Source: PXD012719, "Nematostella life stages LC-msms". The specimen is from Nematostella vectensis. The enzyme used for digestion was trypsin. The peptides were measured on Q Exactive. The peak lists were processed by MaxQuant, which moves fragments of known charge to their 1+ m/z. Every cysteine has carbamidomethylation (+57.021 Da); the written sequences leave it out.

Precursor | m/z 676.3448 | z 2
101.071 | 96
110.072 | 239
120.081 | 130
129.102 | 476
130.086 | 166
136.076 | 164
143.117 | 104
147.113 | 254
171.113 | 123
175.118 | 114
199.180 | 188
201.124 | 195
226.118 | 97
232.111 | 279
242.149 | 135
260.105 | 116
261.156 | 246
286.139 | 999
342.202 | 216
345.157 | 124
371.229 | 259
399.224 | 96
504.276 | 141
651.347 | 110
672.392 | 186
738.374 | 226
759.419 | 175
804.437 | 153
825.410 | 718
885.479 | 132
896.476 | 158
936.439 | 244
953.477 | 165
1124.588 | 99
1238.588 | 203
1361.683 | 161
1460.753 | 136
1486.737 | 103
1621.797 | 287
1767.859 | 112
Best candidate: IGDLQSSFGSVNK (0.99)
PTMs: none; Formula: C58H94N16O21; Theoretical neutral mass: 1350.6779 Da; Precursor mass error: -2.1 ppm; Share of listed intensity explained: 54%; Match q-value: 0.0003; From protein: Tetratricopeptide repeat protein 8 (NEMVEDRAFT_v1g159317, A7RIW9); Position in protein: 462-474; Species: Nematostella vectensis; Observed mass: 1350.675 Da; Order not fixed by the main ion series: I1-G2, G9-V11
Interpreted peaks:
101.071 | 96 <immonium Q>
110.072 | 239 <?>
120.081 | 130 <immonium F>
129.102 | 476 <y1-H2O>
130.086 | 166 <y1-NH3>
136.076 | 164 <?>
143.117 | 104 <a2>
147.113 | 254 <y1>
171.113 | 123 <b2>
175.118 | 114 <?>
199.180 | 188 <?>
201.124 | 195 <?>
226.118 | 97 <?>
232.111 | 279 <?>
242.149 | 135 <int(LQ)>
260.105 | 116 <?>
261.156 | 246 <y2>
286.139 | 999 <b3>
342.202 | 216 <?>
345.157 | 124 <?>
371.229 | 259 <a4>
399.224 | 96 <b4>
504.276 | 141 <y5>
651.347 | 110 <y6>
672.392 | 186 <?>
738.374 | 226 <y7>
759.419 | 175 <?>
804.437 | 153 <?>
825.410 | 718 <y8>
885.479 | 132 <?>
896.476 | 158 <?>
936.439 | 244 <y9-NH3>
953.477 | 165 <?>
1124.588 | 99 <?>
1238.588 | 203 <?>
1361.683 | 161 <?>
1460.753 | 136 <?>
1486.737 | 103 <?>
1621.797 | 287 <?>
1767.859 | 112 <?>